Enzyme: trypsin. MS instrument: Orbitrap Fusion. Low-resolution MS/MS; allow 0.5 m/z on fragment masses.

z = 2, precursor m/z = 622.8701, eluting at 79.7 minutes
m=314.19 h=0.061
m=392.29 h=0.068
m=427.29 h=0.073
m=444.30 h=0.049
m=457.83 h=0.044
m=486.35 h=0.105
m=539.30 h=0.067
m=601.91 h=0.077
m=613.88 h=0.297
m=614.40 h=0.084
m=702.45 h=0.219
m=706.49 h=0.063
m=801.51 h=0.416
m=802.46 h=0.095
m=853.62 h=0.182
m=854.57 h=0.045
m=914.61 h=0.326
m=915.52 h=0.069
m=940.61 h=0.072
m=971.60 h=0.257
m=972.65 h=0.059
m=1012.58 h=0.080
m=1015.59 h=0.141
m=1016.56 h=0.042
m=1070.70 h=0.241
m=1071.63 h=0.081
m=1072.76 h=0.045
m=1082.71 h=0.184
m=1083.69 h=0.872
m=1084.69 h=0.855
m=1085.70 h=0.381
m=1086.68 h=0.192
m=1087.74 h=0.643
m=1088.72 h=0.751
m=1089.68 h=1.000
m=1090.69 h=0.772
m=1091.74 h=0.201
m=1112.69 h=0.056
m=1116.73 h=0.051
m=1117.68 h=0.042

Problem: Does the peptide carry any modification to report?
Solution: Yes, it is modified: a TMTpro tag on the N-terminus.

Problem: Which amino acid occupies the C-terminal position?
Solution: R, arginine.

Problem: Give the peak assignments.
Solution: y3-NH3 (314.19) | b1 (392.29) | y4 (444.30) | b2 (539.30) | precursor-H2O^2 (613.88) | b3 (702.45) | y6 (706.49) | b4 (801.51) | b4 13C (802.46) | y7 (853.62) | y7 13C (854.57) | b5 (914.61) | b5 13C (915.52) | b6 (971.60) | b6 13C (972.65) | b7 (1070.70) | b7 13C (1071.63)

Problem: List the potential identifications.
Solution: [TMTpro]-SFYVLGVR
Probability: 0.99

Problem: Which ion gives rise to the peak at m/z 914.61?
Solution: m/z: 914.61 | Ion: b5 | Description: the first 5 residues (SFYVL), charge 1+